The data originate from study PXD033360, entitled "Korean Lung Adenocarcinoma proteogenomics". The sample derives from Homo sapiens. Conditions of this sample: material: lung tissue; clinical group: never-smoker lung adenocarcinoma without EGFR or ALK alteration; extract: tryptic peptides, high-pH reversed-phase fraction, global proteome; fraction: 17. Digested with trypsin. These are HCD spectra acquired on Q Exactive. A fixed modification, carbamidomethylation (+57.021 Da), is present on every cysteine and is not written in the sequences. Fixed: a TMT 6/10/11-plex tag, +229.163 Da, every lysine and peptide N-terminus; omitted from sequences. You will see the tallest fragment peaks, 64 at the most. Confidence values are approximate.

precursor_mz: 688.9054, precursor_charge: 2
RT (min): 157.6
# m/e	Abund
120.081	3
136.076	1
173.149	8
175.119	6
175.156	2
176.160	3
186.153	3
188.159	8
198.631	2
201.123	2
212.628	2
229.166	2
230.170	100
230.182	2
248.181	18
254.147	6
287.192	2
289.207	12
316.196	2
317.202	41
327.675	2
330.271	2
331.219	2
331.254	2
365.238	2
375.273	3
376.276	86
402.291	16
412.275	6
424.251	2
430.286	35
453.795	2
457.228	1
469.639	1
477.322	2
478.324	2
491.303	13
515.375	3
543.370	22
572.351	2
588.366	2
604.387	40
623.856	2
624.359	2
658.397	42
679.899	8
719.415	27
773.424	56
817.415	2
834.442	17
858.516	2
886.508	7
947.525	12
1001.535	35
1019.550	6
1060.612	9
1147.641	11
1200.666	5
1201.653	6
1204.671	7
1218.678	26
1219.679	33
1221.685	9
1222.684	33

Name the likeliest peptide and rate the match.
#1 SLLDDLDK [99%]

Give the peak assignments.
{"376.276": "y1", "491.303": "y2", "604.387": "y3", "719.415": "y4", "834.442": "y5", "947.525": "y6", "1060.612": "y7", "317.202": "b1", "430.286": "b2", "543.370": "b3", "658.397": "b4", "773.424": "b5", "886.508": "b6", "1001.535": "b7", "817.415": "y5-NH3", "412.275": "b2-H2O", "289.207": "a1", "402.291": "a2", "515.375": "a3", "858.516": "a6", "679.899": "parent-H2O 2+", "457.228": "internal-LLDD", "230.170": "tag ion"}